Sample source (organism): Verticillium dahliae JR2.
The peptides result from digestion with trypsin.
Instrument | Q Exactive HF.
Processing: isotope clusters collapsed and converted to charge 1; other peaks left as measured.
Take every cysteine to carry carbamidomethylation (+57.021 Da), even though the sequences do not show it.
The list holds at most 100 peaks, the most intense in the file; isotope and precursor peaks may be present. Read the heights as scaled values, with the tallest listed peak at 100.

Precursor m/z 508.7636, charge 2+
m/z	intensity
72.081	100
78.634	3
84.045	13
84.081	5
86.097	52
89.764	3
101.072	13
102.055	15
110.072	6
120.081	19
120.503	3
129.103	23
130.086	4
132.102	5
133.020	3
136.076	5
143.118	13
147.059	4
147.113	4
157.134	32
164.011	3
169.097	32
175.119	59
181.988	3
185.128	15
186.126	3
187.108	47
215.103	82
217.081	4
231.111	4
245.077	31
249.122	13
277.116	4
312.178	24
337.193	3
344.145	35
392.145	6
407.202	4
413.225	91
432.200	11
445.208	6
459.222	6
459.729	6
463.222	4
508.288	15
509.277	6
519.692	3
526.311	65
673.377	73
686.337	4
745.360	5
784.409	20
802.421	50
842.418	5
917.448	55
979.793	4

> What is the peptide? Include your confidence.
* VDEFITHR | secure, 99%

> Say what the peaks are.
mz,ion
72.08,immonium V
413.23,y_3
215.10,b_2
673.38,y_5
526.31,y_4
175.12,y_1
917.45,y_7
86.10,immonium L/I
802.42,y_6
187.11,a_2
344.15,b_3
245.08,int DE
312.18,y_2
784.41,y_6-H2O
120.08,immonium F
102.06,immonium E
84.05,immonium E-H2O
249.12,int EF-CO
110.07,immonium H
392.15,int DEF
217.08,int DE-CO
277.12,int EF
337.19,y_5++

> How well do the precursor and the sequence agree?
+3.9 ppm, based on a calculated m/z of 508.7616.

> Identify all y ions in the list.
y1, y2, y3, y4, y5, y6 and y7.

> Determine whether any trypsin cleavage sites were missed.
There are none.

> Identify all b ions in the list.
b2 and b3.